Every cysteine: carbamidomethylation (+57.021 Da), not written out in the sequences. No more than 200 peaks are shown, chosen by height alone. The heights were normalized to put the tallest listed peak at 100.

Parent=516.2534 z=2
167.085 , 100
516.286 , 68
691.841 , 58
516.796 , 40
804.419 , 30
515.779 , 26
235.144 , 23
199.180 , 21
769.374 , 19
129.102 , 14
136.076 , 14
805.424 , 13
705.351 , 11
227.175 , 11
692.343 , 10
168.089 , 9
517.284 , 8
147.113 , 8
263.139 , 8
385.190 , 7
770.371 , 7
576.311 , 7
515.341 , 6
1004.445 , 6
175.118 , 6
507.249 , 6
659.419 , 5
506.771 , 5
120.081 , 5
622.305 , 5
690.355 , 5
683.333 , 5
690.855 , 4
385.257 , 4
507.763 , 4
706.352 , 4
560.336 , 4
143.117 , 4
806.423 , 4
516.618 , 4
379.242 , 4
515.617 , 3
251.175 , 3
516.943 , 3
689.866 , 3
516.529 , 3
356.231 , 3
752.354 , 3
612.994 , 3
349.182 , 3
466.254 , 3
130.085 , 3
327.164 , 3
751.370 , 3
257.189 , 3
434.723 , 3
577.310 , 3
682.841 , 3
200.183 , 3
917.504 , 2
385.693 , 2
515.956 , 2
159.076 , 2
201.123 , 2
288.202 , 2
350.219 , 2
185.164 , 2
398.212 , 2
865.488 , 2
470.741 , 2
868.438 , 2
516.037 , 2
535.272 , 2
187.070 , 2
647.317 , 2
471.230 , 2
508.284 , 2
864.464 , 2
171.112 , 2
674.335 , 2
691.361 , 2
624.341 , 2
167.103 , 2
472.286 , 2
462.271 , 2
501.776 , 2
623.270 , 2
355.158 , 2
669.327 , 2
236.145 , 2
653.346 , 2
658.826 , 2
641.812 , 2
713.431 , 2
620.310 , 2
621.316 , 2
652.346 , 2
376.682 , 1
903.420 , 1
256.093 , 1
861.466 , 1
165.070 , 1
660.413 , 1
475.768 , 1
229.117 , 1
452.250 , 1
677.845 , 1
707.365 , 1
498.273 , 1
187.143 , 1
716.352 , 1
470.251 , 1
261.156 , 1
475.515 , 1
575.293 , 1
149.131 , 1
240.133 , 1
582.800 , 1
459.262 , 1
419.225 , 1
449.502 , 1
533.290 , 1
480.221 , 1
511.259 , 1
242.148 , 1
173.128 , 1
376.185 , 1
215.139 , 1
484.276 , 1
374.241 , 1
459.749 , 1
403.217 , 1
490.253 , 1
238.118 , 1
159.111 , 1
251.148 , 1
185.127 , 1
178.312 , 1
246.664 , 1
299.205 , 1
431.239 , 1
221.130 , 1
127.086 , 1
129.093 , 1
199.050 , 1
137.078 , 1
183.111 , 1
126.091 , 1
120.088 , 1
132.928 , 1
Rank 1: YVFSHNHK 90%
Formula: C48H66N14O12
Calculated mass: 1030.4985 Da
Mass error: -6.0 ppm
Share of listed intensity explained: 17%
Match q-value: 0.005
Taxon: Homo sapiens
Peptide ends: one end was not made by the enzyme
Fragment ions:
120.081 → imm. F
129.102 → y1-H2O
130.085 → y1-NH3
136.076 → imm. Y
137.078 → imm. Y isotope
147.113 → y1
235.144 → a2
236.145 → a2 isotope
263.139 → b2
376.185 → y6-H2O^2+
385.190 → y6^2+
385.693 → y6^2+ isotope
398.212 → y3
434.723 → y7^2+
507.249 → parent-H2O^2+
535.272 → y4
622.305 → y5
752.354 → y6-NH3
769.374 → y6
770.371 → y6 isotope
868.438 → y7

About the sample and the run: Source organism: Homo sapiens. Digestion protease: trypsin. Mass spectrometer: Orbitrap Fusion Lumos. Fragmentation method: HCD.